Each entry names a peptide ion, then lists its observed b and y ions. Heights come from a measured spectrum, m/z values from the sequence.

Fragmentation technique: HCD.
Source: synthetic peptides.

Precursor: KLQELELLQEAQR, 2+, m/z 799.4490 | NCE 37
175.119 : 46 "y1"
242.186 : 19 "b2"
303.178 : 10 "y2"
370.245 : 16 "b3"
374.215 : 49 "y3"
499.287 : 8 "b4"
503.257 : 27 "y4"
612.372 : 7 "b5"
631.316 : 51 "y5"
741.414 : 7 "b6"
744.400 : 71 "y6"
854.498 : 8 "b7"
857.484 : 88 "y7"
967.582 : 4 "b8"
986.527 : 100 "y8"
1095.641 : 1 "b9"
1099.611 : 87 "y9"
1228.653 : 72 "y10"
1356.712 : 59 "y11"
1469.796 : 43 "y12"

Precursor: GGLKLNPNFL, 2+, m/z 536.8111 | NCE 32
132.102 : 12 "y1"
279.170 : 27 "y2"
340.708 : 5 "b7++"
356.229 : 10 "b4"
397.730 : 5 "b8++"
469.313 : 20 "b5"
471.264 : 27 "b9++"
490.266 : 10 "y4"
583.356 : 100 "b6"
680.409 : 7 "b7"
794.452 : 58 "b8"
941.520 : 8 "b9"

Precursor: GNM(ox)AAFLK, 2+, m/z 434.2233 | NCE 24
147.113 : 53 "y1"
172.072 : 46 "b2"
260.197 : 32 "y2"
319.107 : 24 "b3"
348.691 : 42 "y6++"
390.144 : 4 "b4"
405.713 : 19 "y7++"
407.265 : 37 "y3"
461.181 : 4 "b5"
478.302 : 55 "y4"
549.340 : 100 "y5"
608.250 : 4 "b6"
696.375 : 72 "y6"
721.334 : 3 "b7"

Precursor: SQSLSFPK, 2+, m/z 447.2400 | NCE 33
147.113 : 13 "y1"
216.098 : 32 "b2"
244.166 : 100 "y2"
303.130 : 4 "b3"
391.234 : 17 "y3"
478.266 : 19 "y4"
591.350 : 12 "y5"
678.382 : 57 "y6"

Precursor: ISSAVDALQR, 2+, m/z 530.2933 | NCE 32
175.119 : 21 "y1"
201.123 : 30 "b2"
303.178 : 5 "y2"
351.201 : 5 "y6++"
359.193 : 4 "b4"
416.262 : 7 "y3"
487.299 : 31 "y4"
602.326 : 82 "y5"
701.394 : 62 "y6"
772.431 : 32 "y7"
859.463 : 100 "y8"
946.495 : 85 "y9"

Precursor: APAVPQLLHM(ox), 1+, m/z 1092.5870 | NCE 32
166.053 : 2 "y1"
169.097 : 10 "b2"
240.134 : 20 "b3"
303.112 : 52 "y2"
339.203 : 86 "b4"
416.196 : 17 "y3"
529.280 : 16 "y4"
564.314 : 7 "b6"
677.398 : 27 "b7"
754.392 : 100 "y6"
790.482 : 36 "b8"
853.460 : 7 "y7"
924.497 : 5 "y8"
927.541 : 35 "b9"
1021.550 : 3 "y9"

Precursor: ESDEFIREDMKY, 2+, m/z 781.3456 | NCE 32
182.081 : 7 "y1"
217.082 : 7 "b2"
310.176 : 28 "y2"
332.109 : 10 "b3"
441.217 : 15 "y3"
461.151 : 6 "b4"
551.273 : 1 "y8++"
556.244 : 1 "y4"
561.241 : 1 "b9++"
608.220 : 5 "b5"
615.795 : 4 "y9++"
673.308 : 2 "y10++"
685.286 : 2 "y5"
690.809 : 6 "b11++"
716.824 : 4 "y11++"
841.387 : 16 "y6"
877.405 : 6 "b7"
954.471 : 12 "y7"
1006.448 : 5 "b8"
1101.540 : 18 "y8"
1121.475 : 100 "b9"
1230.582 : 7 "y9"
1252.515 : 44 "b10"
1345.609 : 10 "y10"
1380.610 : 6 "b11"
1432.641 : 3 "y11"

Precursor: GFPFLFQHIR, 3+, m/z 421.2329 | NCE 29
175.119 : 22 "y1"
205.097 : 20 "b2"
213.135 : 6 "y3++"
277.164 : 3 "y4++"
288.203 : 24 "y2"
350.698 : 27 "y5++"
407.240 : 44 "y6++"
425.262 : 42 "y3"
480.774 : 54 "y7++"
529.301 : 49 "y8++"
553.320 : 45 "y4"
700.389 : 100 "y5"
813.473 : 82 "y6"
960.541 : 39 "y7"

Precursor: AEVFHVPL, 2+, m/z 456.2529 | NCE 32
132.102 : 7 "y1"
201.087 : 88 "b2"
229.155 : 100 "y2"
292.645 : 3 "b5++"
300.155 : 10 "b3"
328.223 : 10 "y3"
356.213 : 5 "y6++"
447.224 : 3 "b4"
465.282 : 3 "y4"
584.283 : 32 "b5"
683.351 : 19 "b6"
711.419 : 4 "y6"
840.461 : 1 "y7"

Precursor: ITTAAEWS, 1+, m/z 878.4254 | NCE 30
215.139 : 52 "b2"
292.129 : 100 "y2"
316.187 : 38 "b3"
387.224 : 45 "b4"
458.261 : 61 "b5"
587.304 : 65 "b6"
773.383 : 18 "b7"

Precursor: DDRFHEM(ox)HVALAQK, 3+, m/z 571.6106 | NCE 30
147.113 : 100 "y1"
275.171 : 11 "y2"
315.203 : 7 "y6++"
336.148 : 7 "b5++"
346.208 : 6 "y3"
383.732 : 13 "y7++"
400.670 : 21 "b6++"
457.250 : 15 "y8++"
474.187 : 25 "b7++"
521.771 : 11 "y9++"
530.330 : 47 "y5"
542.717 : 62 "b8++"
592.251 : 44 "b9++"
627.770 : 74 "b10++"
629.398 : 32 "y6"
671.290 : 16 "b5"
684.312 : 55 "b11++"
719.830 : 49 "b12++"
783.860 : 33 "b13++"
800.332 : 24 "b6"
947.368 : 9 "b7"

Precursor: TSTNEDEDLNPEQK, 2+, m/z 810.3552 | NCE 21
147.113 : 8 "y1"
189.087 : 4 "b2"
275.171 : 7 "y2"
290.135 : 1 "b3"
404.178 : 4 "b4"
501.267 : 100 "y4"
533.220 : 13 "b5"
615.310 : 30 "y5"
648.247 : 8 "b6"
665.792 : 5 "y11++"
716.315 : 33 "y12++"
728.394 : 10 "y6"
759.831 : 4 "y13++"
777.290 : 5 "b7"
843.421 : 15 "y7"
892.317 : 7 "b8"
972.463 : 11 "y8"
1005.401 : 10 "b9"
1087.490 : 25 "y9"
1119.444 : 27 "b10"
1216.533 : 10 "y10"
1330.576 : 9 "y11"
1345.539 : 2 "b12"
1431.623 : 3 "y12"
1473.598 : 4 "b13"

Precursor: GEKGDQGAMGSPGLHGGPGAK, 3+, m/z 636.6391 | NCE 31
147.113 : 19 "y1"
187.071 : 8 "b2"
218.150 : 5 "y2"
312.167 : 29 "y7++"
315.166 : 4 "b3"
368.709 : 5 "y8++"
372.224 : 8 "y4"
397.219 : 6 "y9++"
429.246 : 10 "y5"
445.746 : 100 "y10++"
466.201 : 3 "b10++"
486.267 : 48 "y6"
487.215 : 13 "b5"
489.262 : 14 "y11++"
517.773 : 11 "y12++"
583.293 : 10 "y13++"
615.273 : 9 "b6"
618.811 : 9 "y14++"
623.326 : 46 "y7"
643.296 : 2 "b14++"
647.322 : 14 "y15++"
672.295 : 10 "b7"
711.351 : 6 "y16++"
711.825 : 6 "b15++"
736.410 : 7 "y8"
740.336 : 3 "b16++"
743.332 : 21 "b8"
768.865 : 6 "y17++"
793.432 : 21 "y9"
797.376 : 24 "y18++"
845.884 : 5 "b19++"
861.423 : 11 "y19++"
874.372 : 6 "b9"
881.402 : 6 "b20++"
890.484 : 83 "y10"
931.394 : 7 "b10"
977.516 : 10 "y11"
1018.426 : 16 "b11"
1034.538 : 26 "y12"
1165.578 : 14 "y13"
1172.500 : 4 "b13"
1236.615 : 3 "y14"
1285.584 : 5 "b14"
1293.637 : 4 "y15"